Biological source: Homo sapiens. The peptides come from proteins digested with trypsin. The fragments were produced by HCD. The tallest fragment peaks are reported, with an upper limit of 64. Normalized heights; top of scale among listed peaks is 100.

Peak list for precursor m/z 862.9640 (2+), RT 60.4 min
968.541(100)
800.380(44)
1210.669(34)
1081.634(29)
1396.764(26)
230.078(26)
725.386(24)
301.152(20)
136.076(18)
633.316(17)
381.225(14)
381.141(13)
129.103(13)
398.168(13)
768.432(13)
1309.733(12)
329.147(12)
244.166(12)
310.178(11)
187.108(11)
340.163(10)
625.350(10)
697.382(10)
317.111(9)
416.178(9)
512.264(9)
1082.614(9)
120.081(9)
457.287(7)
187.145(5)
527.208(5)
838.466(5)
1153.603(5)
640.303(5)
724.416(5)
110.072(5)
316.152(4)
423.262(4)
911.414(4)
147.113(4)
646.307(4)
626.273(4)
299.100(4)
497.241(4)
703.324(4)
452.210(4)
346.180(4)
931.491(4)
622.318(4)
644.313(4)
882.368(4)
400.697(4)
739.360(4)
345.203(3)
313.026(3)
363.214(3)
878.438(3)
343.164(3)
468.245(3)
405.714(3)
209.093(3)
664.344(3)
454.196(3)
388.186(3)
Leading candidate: GGDVSVELPFVLMHPK, probability 0.99
Mods: none
Formula: C79H125N19O22S
Precursor error: +9.7 ppm
Bond coverage: 12 of 15
Source protein: Beta-arrestin-2 (ARRB2, P32121)
Taxon: Homo sapiens
Observed mass: 1723.913 Da
Residues whose order the peaks leave open: G1-D3, P9-F10
Marked peaks: 968.541 -> y8; 1210.669 -> y10; 1081.634 -> y9; 1396.764 -> y12; 230.078 -> b3; 725.386 -> int. PFVLMH; 301.152 -> a4; 381.225 -> y3; 129.103 -> y1-H2O; 398.168 -> b5-H2O; 1309.733 -> y11; 329.147 -> b4; 244.166 -> y2; 187.108 -> int. VS; 625.350 -> y5; 416.178 -> b5; 512.264 -> y4; 120.081 -> immonium F; 724.416 -> y6; 110.072 -> immonium H; 316.152 -> int. SVE; 147.113 -> y1; 626.273 -> b7-H2O; 497.241 -> b6-H2O; 739.360 -> b8-H2O; 363.214 -> y3-H2O; 388.186 -> a5